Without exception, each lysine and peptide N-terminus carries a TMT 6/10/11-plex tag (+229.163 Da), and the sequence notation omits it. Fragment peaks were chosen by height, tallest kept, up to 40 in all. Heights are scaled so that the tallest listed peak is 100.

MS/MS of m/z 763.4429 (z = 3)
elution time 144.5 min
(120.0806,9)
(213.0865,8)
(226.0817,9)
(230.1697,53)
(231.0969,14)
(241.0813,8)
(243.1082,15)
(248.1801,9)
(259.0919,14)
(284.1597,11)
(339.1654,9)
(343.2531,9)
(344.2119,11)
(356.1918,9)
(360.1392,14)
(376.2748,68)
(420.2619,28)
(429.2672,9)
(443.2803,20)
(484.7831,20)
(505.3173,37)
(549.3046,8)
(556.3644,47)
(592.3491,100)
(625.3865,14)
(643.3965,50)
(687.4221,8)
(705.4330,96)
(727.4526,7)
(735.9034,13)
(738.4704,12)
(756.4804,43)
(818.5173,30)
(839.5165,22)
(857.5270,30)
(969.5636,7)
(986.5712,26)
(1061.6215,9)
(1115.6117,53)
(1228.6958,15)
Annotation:
y1 +K 376.2748
y2 +E 505.3173
y3 +S 592.3491
y4 +L 705.4330
y5 +L 818.5173
b1 +N 344.2119
b2 +V 443.2803
b3 +L 556.3644
b4 +S 643.3965
b5 +L 756.4804
b6 +T 857.5270
b7 +E 986.5712
b8 +E 1115.6117
b9 +L 1228.6958
y4-H2O 687.4221
b4-H2O 625.3865
b5-H2O 738.4704
b6-H2O 839.5165
internal TE-H2O 213.0865
internal TE 231.0969
internal EE-H2O 241.0813
internal NQ 243.1082
internal EE 259.0919
internal LNQ 356.1918
internal TEE 360.1392
intact tag 230.1697
First choice: NVLSLTEELNQLLSEK
P(correct): 99%
Mass error: +1.2 ppm
Intensity explained: 84%
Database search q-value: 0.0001
Measured neutral mass: 2287.307 Da

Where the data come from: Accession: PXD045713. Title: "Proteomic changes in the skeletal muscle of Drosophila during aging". The sample was prepared from Drosophila melanogaster. Digestion was done with trypsin. The spectra come from Orbitrap Fusion, and fragmentation was by HCD.